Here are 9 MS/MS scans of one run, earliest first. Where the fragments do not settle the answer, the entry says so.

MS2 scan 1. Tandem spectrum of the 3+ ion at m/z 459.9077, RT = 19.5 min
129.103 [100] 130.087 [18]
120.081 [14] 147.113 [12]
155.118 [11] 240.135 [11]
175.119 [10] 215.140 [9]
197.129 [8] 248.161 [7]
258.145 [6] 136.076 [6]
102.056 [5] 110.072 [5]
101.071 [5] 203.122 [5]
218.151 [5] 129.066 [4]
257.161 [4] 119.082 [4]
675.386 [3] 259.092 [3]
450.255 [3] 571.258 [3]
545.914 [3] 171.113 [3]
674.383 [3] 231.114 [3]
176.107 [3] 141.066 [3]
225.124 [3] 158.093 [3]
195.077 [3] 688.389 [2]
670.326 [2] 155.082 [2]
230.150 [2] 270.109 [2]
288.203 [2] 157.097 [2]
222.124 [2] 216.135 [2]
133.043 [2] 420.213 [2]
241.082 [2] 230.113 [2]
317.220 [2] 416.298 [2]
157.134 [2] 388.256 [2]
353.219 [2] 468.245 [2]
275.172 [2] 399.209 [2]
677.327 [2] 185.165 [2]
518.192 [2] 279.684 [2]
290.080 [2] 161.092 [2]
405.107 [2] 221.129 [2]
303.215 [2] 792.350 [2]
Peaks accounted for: 147.113 y1, 275.172 y2, 388.256 y3, 677.327 y5, 792.350 y6, 216.135 b2, 129.103 y1-18, 130.087 y1-17, 257.161 y2-18, 258.145 y2-17, 101.071 imm. Q, 102.056 imm. E, 133.043 imm. C(cam)
Proposed peptide: SKEKLDC[Carbamidomethyl]ELQK [strong, 90%]

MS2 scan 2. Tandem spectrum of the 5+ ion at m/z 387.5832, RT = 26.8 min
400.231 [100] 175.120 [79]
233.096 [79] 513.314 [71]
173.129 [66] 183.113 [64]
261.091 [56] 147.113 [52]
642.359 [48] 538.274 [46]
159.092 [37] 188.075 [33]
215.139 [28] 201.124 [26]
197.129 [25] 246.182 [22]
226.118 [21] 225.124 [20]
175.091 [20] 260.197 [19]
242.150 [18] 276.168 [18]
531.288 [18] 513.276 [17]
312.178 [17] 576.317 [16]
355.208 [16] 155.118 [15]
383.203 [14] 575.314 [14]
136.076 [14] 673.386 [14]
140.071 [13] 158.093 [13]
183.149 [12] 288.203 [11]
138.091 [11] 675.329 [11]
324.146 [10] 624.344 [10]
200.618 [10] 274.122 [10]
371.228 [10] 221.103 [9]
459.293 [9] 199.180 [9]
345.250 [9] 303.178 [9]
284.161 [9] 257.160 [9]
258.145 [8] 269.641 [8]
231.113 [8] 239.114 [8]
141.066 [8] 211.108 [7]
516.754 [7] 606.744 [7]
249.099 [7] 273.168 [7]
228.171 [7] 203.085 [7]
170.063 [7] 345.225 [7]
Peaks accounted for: 147.113 y1, 246.182 y2, 345.250 y3, 173.129 y3^2, 261.091 b2, 228.171 y2-18, 215.139 y4-17^2, 233.096 a2, 159.092 imm. W
Proposed peptide: MEVC[Carbamidomethyl]ENHQHWHTVVK [strong, 90%]

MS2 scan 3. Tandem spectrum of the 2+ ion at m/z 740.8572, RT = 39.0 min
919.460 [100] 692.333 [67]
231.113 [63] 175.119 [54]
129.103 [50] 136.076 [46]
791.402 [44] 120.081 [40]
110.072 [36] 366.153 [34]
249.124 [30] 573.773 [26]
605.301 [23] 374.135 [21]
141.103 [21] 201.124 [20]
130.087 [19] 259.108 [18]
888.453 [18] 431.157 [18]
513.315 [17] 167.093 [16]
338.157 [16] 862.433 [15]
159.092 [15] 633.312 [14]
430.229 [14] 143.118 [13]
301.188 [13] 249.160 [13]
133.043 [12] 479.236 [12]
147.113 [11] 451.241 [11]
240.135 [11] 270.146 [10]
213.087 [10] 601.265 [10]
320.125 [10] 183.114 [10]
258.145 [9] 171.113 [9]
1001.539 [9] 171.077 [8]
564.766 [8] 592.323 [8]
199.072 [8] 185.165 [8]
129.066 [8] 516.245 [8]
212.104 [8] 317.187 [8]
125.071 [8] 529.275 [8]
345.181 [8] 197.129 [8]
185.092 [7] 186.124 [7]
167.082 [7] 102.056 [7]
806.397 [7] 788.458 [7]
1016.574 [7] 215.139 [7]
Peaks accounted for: 175.119 y1, 605.301 y7, 692.333 y8, 791.402 y9, 862.433 y10, 919.460 y11, 338.157 y8-17^2, 259.108 b2-18, 374.135 b3-18, 431.157 b4-18, 601.265 b6-18, 102.056 a1, 249.124 a2, 240.135 internal AVS-18, 258.145 internal AVS, 320.125 internal FDG, 120.081 imm. F
Proposed peptide: EFDGIGAVSGGGATSR [strong, 90%]

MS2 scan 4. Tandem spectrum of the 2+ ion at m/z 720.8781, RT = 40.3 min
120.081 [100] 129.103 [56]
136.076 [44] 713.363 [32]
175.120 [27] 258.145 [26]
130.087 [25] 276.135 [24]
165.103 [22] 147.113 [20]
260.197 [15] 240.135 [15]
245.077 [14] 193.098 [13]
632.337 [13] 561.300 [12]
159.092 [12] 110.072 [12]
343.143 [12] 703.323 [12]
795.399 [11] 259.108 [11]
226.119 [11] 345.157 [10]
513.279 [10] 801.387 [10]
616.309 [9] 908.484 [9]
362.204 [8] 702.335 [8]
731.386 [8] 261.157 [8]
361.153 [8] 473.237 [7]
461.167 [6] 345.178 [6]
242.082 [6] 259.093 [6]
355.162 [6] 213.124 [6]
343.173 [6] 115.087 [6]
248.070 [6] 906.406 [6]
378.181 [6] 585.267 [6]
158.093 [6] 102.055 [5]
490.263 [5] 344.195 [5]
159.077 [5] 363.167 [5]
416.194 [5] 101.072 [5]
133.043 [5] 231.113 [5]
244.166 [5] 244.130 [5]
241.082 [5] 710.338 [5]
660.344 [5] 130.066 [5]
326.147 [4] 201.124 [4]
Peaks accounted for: 147.113 y1, 362.204 y3, 490.263 y4, 561.300 y5, 632.337 y6, 795.399 y7, 908.484 y8, 276.135 b2, 363.167 b3, 129.103 y1-18, 130.087 y1-17, 344.195 y3-18, 345.178 y3-17, 473.237 y4-17, 259.108 b2-17, 345.157 b3-18, 416.194 b4-18, 159.077 internal SA, 240.135 internal SAV-18, 258.145 internal SAV, 101.072 imm. Q, 120.081 imm. F, 136.076 imm. Y
Proposed peptide: FQSAVLYAAQQSK [very strong, 99%]

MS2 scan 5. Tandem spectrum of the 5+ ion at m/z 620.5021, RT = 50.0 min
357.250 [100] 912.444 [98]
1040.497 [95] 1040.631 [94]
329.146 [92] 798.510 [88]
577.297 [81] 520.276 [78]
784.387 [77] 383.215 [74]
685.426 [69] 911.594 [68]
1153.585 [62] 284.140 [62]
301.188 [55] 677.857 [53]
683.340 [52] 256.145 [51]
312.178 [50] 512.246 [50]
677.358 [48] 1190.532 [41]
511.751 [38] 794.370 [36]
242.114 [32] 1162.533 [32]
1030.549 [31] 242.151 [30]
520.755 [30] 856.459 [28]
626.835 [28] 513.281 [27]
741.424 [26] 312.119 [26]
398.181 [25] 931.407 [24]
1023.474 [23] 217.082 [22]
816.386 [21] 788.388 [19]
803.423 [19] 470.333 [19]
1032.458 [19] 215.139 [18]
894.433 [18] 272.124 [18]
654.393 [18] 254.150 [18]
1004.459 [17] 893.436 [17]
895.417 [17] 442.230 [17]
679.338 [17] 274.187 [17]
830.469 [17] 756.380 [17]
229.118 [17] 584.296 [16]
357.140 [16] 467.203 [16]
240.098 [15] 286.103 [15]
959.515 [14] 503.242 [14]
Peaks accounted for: 312.178 y2, 383.215 y3, 520.276 y4, 683.340 y5, 784.387 y6, 912.444 y7, 1040.497 y8, 520.755 y8^2, 1153.585 y9, 577.297 y9^2, 626.835 y10^2, 677.358 y11^2, 1190.532 b11, 503.242 y4-17, 894.433 y7-18, 895.417 y7-17, 1023.474 y8-17, 511.751 y8-18^2, 512.246 y8-17^2, 242.114 b3-18, 357.140 b4-18, 1162.533 a11, 217.082 internal TD, 242.151 internal LQ, 256.145 internal PW-28, 284.140 internal PW, 398.181 internal PWN, 677.857 y11^2+i
Proposed peptide: ASTDTMGRPC[Carbamidomethyl]LPWNSATVLQQTYHAHR [strong, 90%]

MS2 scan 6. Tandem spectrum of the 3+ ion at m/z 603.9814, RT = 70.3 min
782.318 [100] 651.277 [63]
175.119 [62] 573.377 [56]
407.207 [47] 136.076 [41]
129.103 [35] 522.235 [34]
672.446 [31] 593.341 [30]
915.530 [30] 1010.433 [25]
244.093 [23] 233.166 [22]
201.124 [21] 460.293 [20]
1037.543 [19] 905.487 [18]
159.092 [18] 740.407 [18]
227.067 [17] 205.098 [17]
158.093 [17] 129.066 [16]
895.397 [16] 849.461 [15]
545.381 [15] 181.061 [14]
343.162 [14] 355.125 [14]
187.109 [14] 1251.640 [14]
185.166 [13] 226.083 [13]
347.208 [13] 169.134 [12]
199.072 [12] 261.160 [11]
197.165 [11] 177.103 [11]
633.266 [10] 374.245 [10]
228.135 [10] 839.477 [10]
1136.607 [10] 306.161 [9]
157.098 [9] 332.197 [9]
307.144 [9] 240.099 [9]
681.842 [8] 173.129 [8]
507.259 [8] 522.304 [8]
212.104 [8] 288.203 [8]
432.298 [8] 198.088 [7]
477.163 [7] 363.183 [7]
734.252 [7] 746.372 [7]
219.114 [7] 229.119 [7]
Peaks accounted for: 175.119 y1, 306.161 y2, 407.207 y3, 522.235 y4, 651.277 y5, 782.318 y6, 895.397 y7, 1010.433 y8, 347.208 b3, 460.293 b4, 573.377 b5, 672.446 b6, 915.530 b8, 158.093 y1-17, 633.266 y5-18, 432.298 a4, 545.381 a5, 201.124 internal DI-28, 219.114 internal AF, 228.135 internal VQ, 229.119 internal DI, 233.166 internal FL-28, 244.093 internal QD, 261.160 internal FL, 332.197 internal AFL, 343.162 internal VQD, 374.245 internal FLL, 477.163 internal MEDT
Proposed peptide: KAFLLVQDIMEDTMR [very strong, 99%]

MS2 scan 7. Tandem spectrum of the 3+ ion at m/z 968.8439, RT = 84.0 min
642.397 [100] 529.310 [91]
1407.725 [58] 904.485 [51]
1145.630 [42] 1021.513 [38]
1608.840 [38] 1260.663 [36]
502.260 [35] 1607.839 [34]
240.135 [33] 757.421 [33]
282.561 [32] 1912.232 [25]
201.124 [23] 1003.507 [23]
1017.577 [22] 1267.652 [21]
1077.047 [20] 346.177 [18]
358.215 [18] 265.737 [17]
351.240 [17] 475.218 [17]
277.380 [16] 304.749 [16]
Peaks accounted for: 529.310 y4, 642.397 y5, 757.421 y6, 904.485 y7, 1017.577 y8, 1145.630 y9, 1260.663 y10, 1407.725 y11, 1607.839 y13, 1021.513 b9, 1003.507 b9-18, 502.260 b9-18^2, 201.124 internal LS, 1608.840 y13+i
Proposed peptide: ASEKLDYITYLSIFDQLFDIPKER [strong, 90%]

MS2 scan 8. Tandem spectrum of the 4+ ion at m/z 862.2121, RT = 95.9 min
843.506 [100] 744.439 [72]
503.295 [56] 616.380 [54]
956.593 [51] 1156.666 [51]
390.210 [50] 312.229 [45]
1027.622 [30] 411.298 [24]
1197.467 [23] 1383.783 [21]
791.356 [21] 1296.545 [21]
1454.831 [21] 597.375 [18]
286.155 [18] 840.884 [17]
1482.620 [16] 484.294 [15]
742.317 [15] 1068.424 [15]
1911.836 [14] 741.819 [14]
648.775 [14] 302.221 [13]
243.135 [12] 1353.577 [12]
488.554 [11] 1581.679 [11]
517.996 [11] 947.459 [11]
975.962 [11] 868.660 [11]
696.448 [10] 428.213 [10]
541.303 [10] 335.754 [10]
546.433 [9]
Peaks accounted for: 390.210 y3, 503.295 y4, 616.380 y5, 744.439 y6, 843.506 y7, 956.593 y8, 1027.622 y9, 1156.666 y10, 1383.783 y13, 1454.831 y14, 312.229 b3, 411.298 b4, 597.375 b5, 696.448 b6, 243.135 internal IE, 286.155 internal VW, 484.294 internal VVWV
Proposed peptide: VIVVWVGTNNHENTAEEVAGGIEAIVQLINTR [strong, 90%]

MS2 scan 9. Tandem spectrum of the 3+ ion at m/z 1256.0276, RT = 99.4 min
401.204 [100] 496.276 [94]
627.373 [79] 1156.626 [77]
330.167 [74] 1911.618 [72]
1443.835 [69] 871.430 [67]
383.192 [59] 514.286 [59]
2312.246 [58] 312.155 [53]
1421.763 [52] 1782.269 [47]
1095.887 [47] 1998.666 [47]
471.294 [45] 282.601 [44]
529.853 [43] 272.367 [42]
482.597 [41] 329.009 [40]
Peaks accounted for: 1443.835 y12, 2312.246 y20, 1156.626 y20^2, 514.286 b5, 627.373 b6, 496.276 b5-18, 312.155 internal ISE-18, 330.167 internal ISE, 401.204 internal SELA, 471.294 internal PLFL
Proposed peptide: AIISELVSISELAQPLESGTHFPLFLLC[Carbamidomethyl]LQQLAK [weak, 60%]; something else [weak, 40%]

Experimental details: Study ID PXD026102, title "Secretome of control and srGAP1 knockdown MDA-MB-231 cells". Sample organism: Homo sapiens. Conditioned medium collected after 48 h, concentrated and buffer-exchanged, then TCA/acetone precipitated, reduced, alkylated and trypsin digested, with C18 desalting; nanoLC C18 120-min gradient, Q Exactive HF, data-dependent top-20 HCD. Sample details: strain: MDA-MB-231; material: conditioned medium (secretome); health: breast cancer; time: 48 h conditioning. The proteins underwent trypsin digestion. Acquisition was done on Q Exactive HF.